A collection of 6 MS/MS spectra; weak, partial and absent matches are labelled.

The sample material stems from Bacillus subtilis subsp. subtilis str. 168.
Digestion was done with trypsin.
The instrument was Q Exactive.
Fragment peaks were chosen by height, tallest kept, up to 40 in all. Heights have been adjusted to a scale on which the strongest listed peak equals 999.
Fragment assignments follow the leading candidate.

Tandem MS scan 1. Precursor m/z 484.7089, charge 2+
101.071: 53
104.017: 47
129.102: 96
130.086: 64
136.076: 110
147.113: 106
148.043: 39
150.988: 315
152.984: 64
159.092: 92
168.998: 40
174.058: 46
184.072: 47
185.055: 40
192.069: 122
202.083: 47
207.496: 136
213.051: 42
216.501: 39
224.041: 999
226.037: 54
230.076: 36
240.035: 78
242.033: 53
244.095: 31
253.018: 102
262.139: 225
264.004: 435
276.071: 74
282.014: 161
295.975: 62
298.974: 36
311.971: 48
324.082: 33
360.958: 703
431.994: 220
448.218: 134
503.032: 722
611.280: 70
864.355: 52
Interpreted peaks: 147.113 [y1 +K], 262.139 [y2 +D], 448.218 [y3 +W], 611.280 [y4 +Y], 230.076 [b2 +ND], 129.102 [y1-H2O], 130.086 [y1-NH3], 213.051 [b2-NH3], 202.083 [a2], 101.071 [Q immonium], 136.076 [Y immonium], 159.092 [W immonium]
Rank 1: NDQYWDK (very high, 99%)
Error: -0.3 ppm | Bonds covered: 5 of 6 | Species: Bacillus subtilis | Neutral mass: 967.403 Da

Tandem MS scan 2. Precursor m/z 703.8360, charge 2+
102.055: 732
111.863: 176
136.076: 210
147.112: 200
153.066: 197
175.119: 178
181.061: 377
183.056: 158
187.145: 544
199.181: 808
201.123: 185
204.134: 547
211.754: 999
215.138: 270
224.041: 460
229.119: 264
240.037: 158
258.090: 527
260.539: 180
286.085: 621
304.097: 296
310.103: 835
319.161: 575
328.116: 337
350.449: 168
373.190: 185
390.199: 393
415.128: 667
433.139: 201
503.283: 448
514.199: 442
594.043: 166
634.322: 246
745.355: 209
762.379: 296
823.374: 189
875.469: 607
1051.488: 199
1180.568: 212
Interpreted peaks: 147.112 [y1 +K], 204.134 [y2 +G], 319.161 [y3 +D], 390.199 [y4 +A], 503.283 [y5 +L], 634.322 [y6 +M], 762.379 [y7 +Q], 875.469 [y8 +L], 304.097 [b2 +EC[+71.0371]], 433.139 [b3 +E], 745.355 [y7-NH3], 286.085 [b2-H2O], 415.128 [b3-H2O], 514.199 [b4-H2O], 102.055 [a1], 201.123 [internal EV-CO], 229.119 [internal EV], 373.190 [internal LQM]
Rank 1: EC[+71.0371]EVLQMLADGK (high, 90%)
Species: Bacillus subtilis | Neutral mass: 1405.657 Da

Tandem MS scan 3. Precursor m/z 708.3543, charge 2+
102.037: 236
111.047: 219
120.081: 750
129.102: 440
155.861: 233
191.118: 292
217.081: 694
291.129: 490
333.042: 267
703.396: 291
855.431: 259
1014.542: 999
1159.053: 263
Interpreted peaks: 703.396 [y7], 1014.542 [y10 +PVD], 217.081 [b2 +TD], 129.102 [y1-H2O]
Rank 1: TDGQPVDGISVAEK (low, 60%) or something else (low, 40%)
Neutral mass: 1414.694 Da

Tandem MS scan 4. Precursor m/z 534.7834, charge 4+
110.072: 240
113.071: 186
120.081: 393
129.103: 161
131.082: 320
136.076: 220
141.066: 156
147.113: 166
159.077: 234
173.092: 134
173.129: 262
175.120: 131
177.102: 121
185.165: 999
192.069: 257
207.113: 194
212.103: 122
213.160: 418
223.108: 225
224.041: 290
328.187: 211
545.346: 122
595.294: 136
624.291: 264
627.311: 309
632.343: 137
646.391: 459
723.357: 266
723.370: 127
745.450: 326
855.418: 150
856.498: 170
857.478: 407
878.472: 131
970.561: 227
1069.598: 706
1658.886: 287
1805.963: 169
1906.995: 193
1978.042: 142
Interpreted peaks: 147.113 [y1 +K], 545.346 [y4 +LER], 646.391 [y5 +T], 745.450 [y6 +V], 1658.886 [y14], 1805.963 [y15 +F], 1906.995 [y16 +T], 1978.042 [y17 +A], 159.077 [b2 +GT], 129.103 [y1-H2O], 141.066 [b2-H2O], 212.103 [b3-H2O], 131.082 [a2], 110.072 [H immonium], 120.081 [F immonium]
Rank 1: GTATFSFHKDEGIVTLERK (high, 90%)
Error: +1.6 ppm | Bonds covered: 8 of 18 | Species: Bacillus subtilis | Neutral mass: 2135.104 Da

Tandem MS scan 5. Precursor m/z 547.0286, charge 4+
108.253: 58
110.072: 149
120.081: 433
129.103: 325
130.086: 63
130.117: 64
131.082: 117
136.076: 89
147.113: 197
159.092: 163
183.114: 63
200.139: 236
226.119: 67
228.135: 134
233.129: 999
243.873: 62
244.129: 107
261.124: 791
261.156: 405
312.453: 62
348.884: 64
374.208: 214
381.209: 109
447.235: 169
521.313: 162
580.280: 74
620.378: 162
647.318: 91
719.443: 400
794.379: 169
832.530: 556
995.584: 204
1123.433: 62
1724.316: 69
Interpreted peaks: 147.113 [y1 +K], 261.156 [y2 +N], 131.082 [y2 2+], 447.235 [y3 +W], 647.318 [y5 +AE], 794.379 [y6 +F], 580.280 [y9 2+ +HEV], 228.135 [b2 +QV], 129.103 [y1-H2O], 130.086 [y1-NH3], 244.129 [y2-NH3], 381.209 [b4-NH3], 200.139 [a2], 110.072 [H immonium], 120.081 [F immonium], 159.092 [W immonium]
Rank 1: QVLGLSADELHEVFAEWNK (high, 90%)
Error: +0.1 ppm | Bonds covered: 7 of 18 | Species: Bacillus subtilis | Neutral mass: 2184.085 Da

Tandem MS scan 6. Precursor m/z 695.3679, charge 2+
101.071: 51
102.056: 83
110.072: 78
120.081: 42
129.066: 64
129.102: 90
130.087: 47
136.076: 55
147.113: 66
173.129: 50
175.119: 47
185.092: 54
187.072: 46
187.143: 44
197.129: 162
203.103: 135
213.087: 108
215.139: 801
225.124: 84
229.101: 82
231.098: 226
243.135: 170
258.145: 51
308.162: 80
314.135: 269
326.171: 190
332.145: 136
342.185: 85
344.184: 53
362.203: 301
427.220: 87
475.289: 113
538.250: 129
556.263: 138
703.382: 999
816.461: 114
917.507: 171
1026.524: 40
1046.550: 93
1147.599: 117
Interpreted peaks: 147.113 [y1 +K], 362.203 [y3 +SQ], 475.289 [y4 +I], 703.382 [y6 +PM], 816.461 [y7 +I], 917.507 [y8 +T], 1046.550 [y9 +E], 1147.599 [y10 +T], 243.135 [b2 +EI], 344.184 [b3 +T], 129.102 [y1-H2O], 130.087 [y1-NH3], 258.145 [y2-NH3], 225.124 [b2-H2O], 326.171 [b3-H2O], 556.263 [b5-H2O], 102.056 [a1], 215.139 [a2], 203.103 [internal TE-CO], 213.087 [internal TE-H2O], 229.101 [internal PM], 231.098 [internal TE], 314.135 [internal TET-H2O], 332.145 [internal TET], 342.185 [internal IPM], 101.071 [Q immonium]
Rank 1: EITETIPMISQK (very high, 99%)
Error: -0.6 ppm | Bonds covered: 8 of 11 | Species: Bacillus subtilis | Neutral mass: 1388.721 Da